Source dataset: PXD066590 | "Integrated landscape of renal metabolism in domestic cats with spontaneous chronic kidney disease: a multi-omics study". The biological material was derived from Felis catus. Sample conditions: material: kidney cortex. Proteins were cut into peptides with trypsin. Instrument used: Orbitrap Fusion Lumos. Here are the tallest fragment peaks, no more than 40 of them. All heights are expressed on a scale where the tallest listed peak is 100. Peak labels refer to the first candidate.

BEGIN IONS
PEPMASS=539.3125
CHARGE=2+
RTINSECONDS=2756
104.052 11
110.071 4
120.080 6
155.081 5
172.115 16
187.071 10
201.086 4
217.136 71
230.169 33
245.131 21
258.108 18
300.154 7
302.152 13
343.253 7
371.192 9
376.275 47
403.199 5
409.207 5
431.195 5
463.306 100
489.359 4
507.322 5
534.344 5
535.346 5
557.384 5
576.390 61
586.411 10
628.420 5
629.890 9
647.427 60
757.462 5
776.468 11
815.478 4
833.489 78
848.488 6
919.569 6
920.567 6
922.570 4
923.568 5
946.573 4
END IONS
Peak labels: 376.275: y1, 463.306: y2, 576.390: y3, 647.427: y4, 776.468: y5, 833.489: y6, 946.573: y7, 245.131: b2, 302.152: b3, 431.195: b4, 815.478: y6-H2O, 217.136: a2, 403.199: a4, 187.071: internal GE, 201.086: internal EA, 258.108: internal GEA, 300.154: internal LGE, 371.192: internal LGEA, 104.052: imm. M, 230.169: tag ion
Peptide call: MLGEALSK[TMT6plex] - very strong, 99%
Mods: a TMT 6/10/11-plex tag on K8
Monoisotopic mass: 1076.6103 Da
Cleavages seen: 7 of 7
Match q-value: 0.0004
From protein: Prohibitin (PHB2, A0ABI7YP75)
Residues: 276-283
Protein's organism: Felis catus
Order not shown by the fragments: none